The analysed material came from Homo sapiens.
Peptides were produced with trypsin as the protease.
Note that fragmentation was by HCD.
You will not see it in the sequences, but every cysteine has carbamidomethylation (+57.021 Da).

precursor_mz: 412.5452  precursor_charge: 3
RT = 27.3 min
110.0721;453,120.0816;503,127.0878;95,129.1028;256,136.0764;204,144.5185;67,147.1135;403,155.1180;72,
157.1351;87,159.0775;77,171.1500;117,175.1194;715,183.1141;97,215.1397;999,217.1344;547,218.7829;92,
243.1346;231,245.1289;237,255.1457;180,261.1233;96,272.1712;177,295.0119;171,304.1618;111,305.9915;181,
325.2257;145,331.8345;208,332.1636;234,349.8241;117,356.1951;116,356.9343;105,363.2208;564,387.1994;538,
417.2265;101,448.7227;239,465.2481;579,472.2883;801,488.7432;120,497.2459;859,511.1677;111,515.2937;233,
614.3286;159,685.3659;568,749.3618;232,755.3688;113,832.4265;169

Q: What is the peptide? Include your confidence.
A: LEPFSM(+15.99)KPDR
Estimated probability: 99%
Alternatives: nothing close

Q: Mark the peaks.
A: 120.0816: immonium F, 175.1194: y1, 215.1397: a2, 243.1346: b2, 331.8345: y8+++, 332.1636: internal PFS, 387.1994: y3, 448.7227: y7++, 465.2481: y8-CH4SO++, 497.2459: y8++, 515.2937: y4, 685.3659: y6-CH4SO, 749.3618: y6